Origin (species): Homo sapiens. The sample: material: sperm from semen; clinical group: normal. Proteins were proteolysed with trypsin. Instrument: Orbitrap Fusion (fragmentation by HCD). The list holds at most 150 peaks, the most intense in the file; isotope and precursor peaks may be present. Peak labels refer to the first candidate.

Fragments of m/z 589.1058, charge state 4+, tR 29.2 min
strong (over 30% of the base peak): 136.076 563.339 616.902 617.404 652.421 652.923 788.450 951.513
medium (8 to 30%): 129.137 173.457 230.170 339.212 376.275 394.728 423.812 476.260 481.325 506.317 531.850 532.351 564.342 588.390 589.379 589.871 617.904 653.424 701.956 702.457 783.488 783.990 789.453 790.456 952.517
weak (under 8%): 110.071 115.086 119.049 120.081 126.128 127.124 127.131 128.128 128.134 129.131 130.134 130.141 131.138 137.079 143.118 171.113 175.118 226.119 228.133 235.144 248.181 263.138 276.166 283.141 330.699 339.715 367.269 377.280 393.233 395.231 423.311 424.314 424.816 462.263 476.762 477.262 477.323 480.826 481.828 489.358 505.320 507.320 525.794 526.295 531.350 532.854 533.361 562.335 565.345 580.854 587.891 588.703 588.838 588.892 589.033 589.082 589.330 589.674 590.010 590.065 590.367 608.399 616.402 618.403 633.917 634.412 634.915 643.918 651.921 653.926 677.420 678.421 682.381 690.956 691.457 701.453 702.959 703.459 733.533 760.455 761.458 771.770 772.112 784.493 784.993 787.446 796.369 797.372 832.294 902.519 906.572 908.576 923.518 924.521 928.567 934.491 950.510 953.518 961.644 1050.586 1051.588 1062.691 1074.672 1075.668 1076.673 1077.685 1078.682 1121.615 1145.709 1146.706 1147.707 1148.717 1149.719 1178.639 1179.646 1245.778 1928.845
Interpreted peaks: 652.421 [y8 2+], 616.902 [y7 2+], 788.450 [b5], 652.923 [y8 2+ isotope], 136.076 [immonium Y], 563.339 [b3], 617.404 [y7 2+ isotope], 951.513 [b6], 789.453 [b5 isotope], 531.850 [y5 2+], 701.956 [y9 2+], 653.424 [y8 2+ 2nd isotope], 423.812 [y3 2+], 952.517 [b6 isotope], 617.904 [y7 2+ 2nd isotope], 532.351 [y5 2+ isotope], 129.137 [reporter ion], 783.488 [y10 2+], 702.457 [y9 2+ isotope], 783.990 [y10 2+ isotope], 376.275 [y1], 481.325 [y4 2+], 564.342 [b3 isotope], 506.317 [b2], 230.170 [intact tag], 790.456 [b5 2nd isotope], 923.518 [a6], 127.124 [reporter ion], 424.314 [y3 2+ isotope], 702.959 [y9 2+ 2nd isotope], 128.134 [reporter ion], 226.119 [internal-PQ], 953.518 [b6 2nd isotope], 760.455 [a5], 131.138 [reporter ion], 653.926 [y8 2+ 3rd isotope], 235.144 [internal-YV-CO], 129.131 [reporter ion], 126.128 [reporter ion], 137.079 [immonium Y isotope], 127.131 [reporter ion], 128.128 [reporter ion], 393.233 [b1], 130.141 [reporter ion], 784.493 [y10 2+ 2nd isotope], 532.854 [y5 2+ 2nd isotope], 481.828 [y4 2+ isotope], 130.134 [reporter ion], 924.521 [a6 isotope], 1050.586 [b7], 618.403 [y7 2+ 3rd isotope], 283.141 [internal-GPQ], 367.269 [y2 2+], 1178.639 [b9], 761.458 [a5 isotope], 507.320 [b2 isotope], 934.491 [b6-NH3], 377.280 [y1 isotope], 703.459 [y9 2+ 3rd isotope], 263.138 [internal-YV], 961.644 [y4], 565.345 [b3 2nd isotope], 1179.646 [b9 isotope], 171.113 [internal-LG], 143.118 [internal-LG-CO], 1062.691 [y5], 733.533 [y2], 1051.588 [b7 isotope], 228.133 [internal-VAG], 784.993 [y10 2+ 3rd isotope], 424.816 [y3 2+ 2nd isotope], 1121.615 [b8]
Top candidate: [+229.1629]-YLGPQYVAGITN[+0.9840]LK[+229.1629]K[+229.1629]
Posterior probability: 0.99
Lower-ranked matches: none
Chemical formula: C102[13C]12H184N21[15N]3O28; Calculated monoisotopic mass: 2352.4026 Da; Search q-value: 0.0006; Organism: Homo sapiens; Neutral mass: 2352.394 Da; Order taken from the database: P4-Q5